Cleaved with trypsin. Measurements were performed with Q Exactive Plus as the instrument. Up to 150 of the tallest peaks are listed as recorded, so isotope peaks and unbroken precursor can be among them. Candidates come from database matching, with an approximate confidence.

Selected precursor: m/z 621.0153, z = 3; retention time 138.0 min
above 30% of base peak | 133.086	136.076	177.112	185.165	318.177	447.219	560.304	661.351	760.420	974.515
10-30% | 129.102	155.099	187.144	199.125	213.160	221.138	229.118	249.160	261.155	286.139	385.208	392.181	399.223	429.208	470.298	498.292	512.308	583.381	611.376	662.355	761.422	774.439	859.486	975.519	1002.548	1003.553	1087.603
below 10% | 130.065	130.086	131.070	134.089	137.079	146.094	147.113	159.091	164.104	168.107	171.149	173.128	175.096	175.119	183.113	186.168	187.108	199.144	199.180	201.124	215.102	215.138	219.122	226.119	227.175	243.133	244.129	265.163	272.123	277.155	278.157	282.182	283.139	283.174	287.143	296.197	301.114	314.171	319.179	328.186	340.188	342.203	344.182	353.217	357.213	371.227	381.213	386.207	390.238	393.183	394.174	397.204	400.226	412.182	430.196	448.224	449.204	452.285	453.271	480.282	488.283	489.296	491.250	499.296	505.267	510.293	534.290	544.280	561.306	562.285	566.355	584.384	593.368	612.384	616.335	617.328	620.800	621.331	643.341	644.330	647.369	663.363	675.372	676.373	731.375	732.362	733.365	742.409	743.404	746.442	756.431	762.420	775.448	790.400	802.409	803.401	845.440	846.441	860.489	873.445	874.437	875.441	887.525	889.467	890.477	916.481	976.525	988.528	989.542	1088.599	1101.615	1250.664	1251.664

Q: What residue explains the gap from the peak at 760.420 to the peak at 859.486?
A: Subtraction gives 99.066, which matches the residue mass of valine (V) (99.068).

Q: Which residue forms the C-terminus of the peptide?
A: Lysine, written K.

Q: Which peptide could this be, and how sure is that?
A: LVGDLIYLDVVTLEGNK
Conf.: 99%

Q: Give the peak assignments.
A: 129.10: y1-H2O, 130.09: y1-NH3, 136.08: imm(Y), 137.08: imm(Y) 13C, 147.11: y1, 171.15: VV-CO internal, 173.13: VT-CO internal, 183.11: VT-H2O internal, 185.17: a2, 186.17: a2 13C, 187.11: DV-CO internal, 187.14: TL-CO internal, 199.14: VV internal, 199.18: LI-CO internal, 201.12: VT internal, 213.16: b2, 215.10: DV internal, 215.14: TL internal, 227.18: LI internal, 229.12: DL internal, 243.13: LE internal, 244.13: y2-NH3, 249.16: IY-CO internal, 261.16: y2, 272.12: VGD internal, 277.16: IY internal, 278.16: IY internal 13C, 286.14: GDL internal, 287.14: GDL internal 13C, 301.11: EGN internal, 314.17: DVV internal, 318.18: y3, 319.18: y3 13C, 328.19: LDV internal, 342.20: DLI internal, 344.18: TLE internal, 357.21: a4, 385.21: b4, 390.24: LIY internal, 392.18: YLD internal, 393.18: YLD internal 13C, 399.22: GDLI internal, 400.23: GDLI internal 13C, 429.21: y4-H2O, 430.20: y4-NH3, 447.22: y4, 448.22: y4 13C, 470.30: a5, 480.28: b5-H2O, 491.25: YLDV internal, 498.29: b5, 499.30: b5 13C, 505.27: DLIY internal, 560.30: y5, 561.31: y5 13C, 583.38: a6, 584.38: a6 13C, 593.37: b6-H2O, 611.38: b6, 612.38: b6 13C, 643.34: y6-H2O, 644.33: y6-NH3, 661.35: y6, 662.36: y6 13C, 663.36: y6 13C2, 742.41: y7-H2O, 746.44: a7, 756.43: b7-H2O, 760.42: y7, 761.42: y7 13C, 762.42: y7 13C2, 774.44: b7, 775.45: b7 13C, 859.49: y8, 860.49: y8 13C, 887.53: b8, 974.52: y9, 975.52: y9 13C, 976.53: y9 13C2, 1002.55: b9, 1003.55: b9 13C, 1087.60: y10, 1088.60: y10 13C, 1101.62: b10, 1250.66: y11, 1251.66: y11 13C
Probable co-eluting peptide: FPTLASDIAAAANEALER [z=3] - 175.12: y1, 488.28: y4, 617.33: b6, 802.41: y7, 845.44: b8, 873.45: y8, 916.48: b9